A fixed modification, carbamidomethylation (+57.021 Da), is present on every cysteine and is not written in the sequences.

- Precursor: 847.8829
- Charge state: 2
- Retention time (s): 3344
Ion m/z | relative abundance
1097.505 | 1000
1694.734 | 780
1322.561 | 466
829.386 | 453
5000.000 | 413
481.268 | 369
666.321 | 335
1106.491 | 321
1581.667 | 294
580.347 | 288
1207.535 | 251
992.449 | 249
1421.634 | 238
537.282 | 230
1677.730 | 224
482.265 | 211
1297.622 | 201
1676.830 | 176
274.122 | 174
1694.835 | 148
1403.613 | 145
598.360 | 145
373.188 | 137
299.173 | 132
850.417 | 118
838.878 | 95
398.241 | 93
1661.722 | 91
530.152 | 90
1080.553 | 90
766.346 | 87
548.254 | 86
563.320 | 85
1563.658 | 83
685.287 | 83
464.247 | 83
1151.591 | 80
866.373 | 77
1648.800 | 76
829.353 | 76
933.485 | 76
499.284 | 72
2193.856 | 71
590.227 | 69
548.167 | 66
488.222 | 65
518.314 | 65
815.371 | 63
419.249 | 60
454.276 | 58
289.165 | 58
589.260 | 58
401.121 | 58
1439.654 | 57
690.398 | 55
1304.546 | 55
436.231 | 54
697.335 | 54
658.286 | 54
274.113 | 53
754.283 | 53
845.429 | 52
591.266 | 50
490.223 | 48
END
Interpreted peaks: y2 +NR = 289.17 | y3 +F = 436.23 | y4 +T = 537.28 | y5 +E = 666.32 | y6 +Y = 829.39 | y7 +Y = 992.45 | y8 +N = 1106.49 | y9 +T = 1207.54 | y10 +D = 1322.56 | y11 +V = 1421.63 | y12 +C = 1581.67 | b2 +LC = 274.12 | b3 +V = 373.19 | b4 +D = 488.22 | b5 +T = 589.26 | b7 +NY = 866.37 | y10-H2O = 1304.55 | y11-H2O = 1403.61 | y12-H2O = 1563.66 | precursor-H2O++ = 838.88
Peptide matches: {"LCVDTNYYETFNR": 0.90}
Precursor mass error: +6.3 ppm
Intensity explained: 38%
Bond coverage: 11 of 12
Stretches of unproven order: N12-R13
Likely co-fragmented peptide: QAVVTVPAYFNDSQR/2 at m/z 847.93, with b3 = 299.17 | b4 = 398.24 | b5 = 499.28 | b6 = 598.36 | y6 = 766.35 | y9 = 1097.51 | y11 = 1297.62

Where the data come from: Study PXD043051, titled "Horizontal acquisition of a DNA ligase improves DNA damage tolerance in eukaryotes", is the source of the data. Biological source: Adineta vaga. The enzyme used for digestion was trypsin. Instrument of acquisition: timsTOF Pro.